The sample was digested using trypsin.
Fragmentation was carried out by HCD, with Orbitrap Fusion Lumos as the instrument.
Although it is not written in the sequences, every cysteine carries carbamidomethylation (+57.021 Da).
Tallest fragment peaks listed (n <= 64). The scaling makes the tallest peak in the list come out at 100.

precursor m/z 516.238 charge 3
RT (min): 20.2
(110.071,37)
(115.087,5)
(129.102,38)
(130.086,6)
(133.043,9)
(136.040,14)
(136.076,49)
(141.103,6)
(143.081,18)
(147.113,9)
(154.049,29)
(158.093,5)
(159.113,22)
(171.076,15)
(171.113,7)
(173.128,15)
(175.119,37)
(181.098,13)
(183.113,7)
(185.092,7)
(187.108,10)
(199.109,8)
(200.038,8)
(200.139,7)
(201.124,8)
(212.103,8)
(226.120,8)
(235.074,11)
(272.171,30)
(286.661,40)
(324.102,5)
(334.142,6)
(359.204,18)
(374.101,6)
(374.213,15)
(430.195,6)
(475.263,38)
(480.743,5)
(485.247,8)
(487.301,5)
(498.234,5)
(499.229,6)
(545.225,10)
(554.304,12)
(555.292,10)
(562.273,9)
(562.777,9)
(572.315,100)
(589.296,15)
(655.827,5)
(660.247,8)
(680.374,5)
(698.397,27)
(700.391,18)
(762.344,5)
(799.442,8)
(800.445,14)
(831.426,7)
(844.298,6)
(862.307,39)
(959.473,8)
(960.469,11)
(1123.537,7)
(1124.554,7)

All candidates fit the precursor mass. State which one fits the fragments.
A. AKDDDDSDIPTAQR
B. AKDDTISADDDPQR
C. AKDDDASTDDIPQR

Selected: A, AKDDDDSDIPTAQR.

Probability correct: 0.99
Marked peaks:
175.119  y1
374.213  y3
475.263  y4
572.315  y5
286.661  y5^2+
200.139  b2
430.195  b4
545.225  b5
660.247  b6
862.307  b8
158.093  y1-17
554.304  y5-18
555.292  y5-17
183.113  b2-17
844.298  b8-18
Likely interfering peptide: SM(+15.99)SVYCTPNKPSR, charge 3, m/z 514.91; its peaks: b2 235.074, y3 359.204, y4 487.301, y6 698.397, y7 799.442, y8 959.473